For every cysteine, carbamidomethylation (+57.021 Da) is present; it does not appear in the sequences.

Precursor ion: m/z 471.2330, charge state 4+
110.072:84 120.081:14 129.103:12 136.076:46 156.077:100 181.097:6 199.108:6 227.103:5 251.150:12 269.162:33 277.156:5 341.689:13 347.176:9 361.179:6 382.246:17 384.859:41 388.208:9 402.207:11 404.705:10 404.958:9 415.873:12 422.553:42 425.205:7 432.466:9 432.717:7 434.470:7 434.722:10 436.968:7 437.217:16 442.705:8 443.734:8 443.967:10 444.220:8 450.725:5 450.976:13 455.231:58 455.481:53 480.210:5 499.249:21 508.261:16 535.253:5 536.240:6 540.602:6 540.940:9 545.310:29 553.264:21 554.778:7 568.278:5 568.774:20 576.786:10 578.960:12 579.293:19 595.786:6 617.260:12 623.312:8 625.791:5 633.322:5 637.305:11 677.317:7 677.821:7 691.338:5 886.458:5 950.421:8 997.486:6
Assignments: {"156.077": "y1", "110.072": "imm. H", "455.231": "prec-CH4SO(4+)", "455.481": "prec-CH4SO(4+)+i", "136.076": "imm. Y", "422.553": "y10(3+)", "384.859": "y9(3+)", "269.162": "y2", "545.310": "y4", "553.264": "b5-CH4SO", "499.249": "y8-H2O(2+)", "579.293": "y14(3+)+i", "382.246": "y3", "437.217": "internal LHEG", "120.081": "imm. F", "341.689": "y5(2+)", "617.260": "b5", "578.960": "y14(3+)", "251.150": "y2-H2O", "576.786": "y9(2+)", "434.722": "y14(4+)+i", "443.734": "y7(2+)", "425.205": "b7-H2O(2+)", "434.470": "y14(4+)", "199.108": "internal PE-CO", "181.097": "b2-CH4SO", "997.486": "y8-H2O", "277.156": "internal YI", "633.322": "y10(2+)", "886.458": "y7", "227.103": "internal PE"}
Proposed sequence: M(ox)PEKDLHEGFHYIIH, 0.99
Modified residues: oxidation on M1 | Elemental formula: C86H124N22O24S | Bonds covered: 9 of 14

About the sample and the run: The origin of the sample is Homo sapiens. MS/MS fragmentation: HCD.